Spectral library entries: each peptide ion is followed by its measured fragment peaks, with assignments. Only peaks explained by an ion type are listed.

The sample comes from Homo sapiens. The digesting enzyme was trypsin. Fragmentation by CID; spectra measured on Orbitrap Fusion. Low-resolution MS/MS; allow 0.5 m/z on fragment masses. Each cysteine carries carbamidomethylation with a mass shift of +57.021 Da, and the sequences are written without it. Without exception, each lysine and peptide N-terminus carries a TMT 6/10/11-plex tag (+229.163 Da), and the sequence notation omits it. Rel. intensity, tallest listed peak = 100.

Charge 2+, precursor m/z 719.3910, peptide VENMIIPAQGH
491.21 22 y(9)^2 or y(5)-H2O
509.23 48 y(5)
510.20 7 y(5) isotope
572.35 4 b(3)
622.39 7 y(6)
703.23 9 b(4)
710.48 22 precursor-H2O^2
816.35 21 b(5)
817.48 4 b(5) isotope
929.59 100 b(6)
1225.41 10 b(9)
1282.48 12 b(10)
1283.50 4 b(10) isotope
Probability correct: 99%

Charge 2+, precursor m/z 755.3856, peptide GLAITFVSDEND
471.42 6 b(3)
492.25 4 y(4)
561.09 4 y(5)-H2O
562.17 21 y(5)-NH3
579.33 36 y(5)
584.39 30 b(4)
585.36 4 b(4) isotope
660.29 4 y(6)-H2O
661.17 7 y(6)-NH3
667.41 3 b(5)-H2O
678.34 18 y(6)
685.34 15 b(5)
686.36 3 b(5) isotope
746.38 11 precursor-H2O^2
808.15 3 y(7)-NH3
825.27 10 y(7)
832.33 33 b(6)
833.50 5 b(6) isotope
909.25 6 y(8)-NH3
926.32 18 y(8)
931.57 100 b(7)
1018.52 19 b(8)
1022.35 4 y(9)-NH3
1039.37 4 y(9)
1262.47 14 b(10)
1263.59 3 b(10) isotope
Probability correct: 99%